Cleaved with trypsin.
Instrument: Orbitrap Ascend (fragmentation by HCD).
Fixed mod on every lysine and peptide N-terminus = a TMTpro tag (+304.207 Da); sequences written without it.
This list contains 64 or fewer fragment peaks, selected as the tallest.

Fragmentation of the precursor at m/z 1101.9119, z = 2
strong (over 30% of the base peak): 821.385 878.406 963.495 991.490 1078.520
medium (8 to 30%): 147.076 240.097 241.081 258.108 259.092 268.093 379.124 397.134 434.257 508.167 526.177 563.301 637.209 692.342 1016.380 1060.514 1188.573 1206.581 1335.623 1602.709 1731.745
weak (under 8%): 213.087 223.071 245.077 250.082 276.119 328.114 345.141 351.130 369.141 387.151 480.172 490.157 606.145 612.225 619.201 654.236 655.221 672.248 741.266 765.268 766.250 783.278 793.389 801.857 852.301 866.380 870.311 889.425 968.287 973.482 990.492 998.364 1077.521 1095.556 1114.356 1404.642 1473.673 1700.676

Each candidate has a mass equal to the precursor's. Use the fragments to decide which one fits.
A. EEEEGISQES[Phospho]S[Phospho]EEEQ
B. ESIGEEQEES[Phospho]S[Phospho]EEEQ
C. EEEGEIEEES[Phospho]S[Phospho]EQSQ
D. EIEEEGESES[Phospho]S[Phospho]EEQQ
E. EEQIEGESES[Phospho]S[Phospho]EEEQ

It is A, EEEEGISQES[Phospho]S[Phospho]EEEQ.

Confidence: high
Ions assigned:
mz,ion
147.076,y1
258.108,y2-H2O
259.092,y2-NH3
276.119,y2
345.141,SQE internal
387.151,y3-H2O
434.257,b1
563.301,b2
692.342,b3
793.389,a4
821.385,b4
878.406,b5
963.495,a6
973.482,b6-H2O
991.490,b6
1060.514,b7-H2O
1078.520,b7
1114.356,y9-H3PO4
1188.573,b8-H2O
1206.581,b8
1335.623,b9
1404.642,b10-H3PO4
1700.676,b12-H3PO4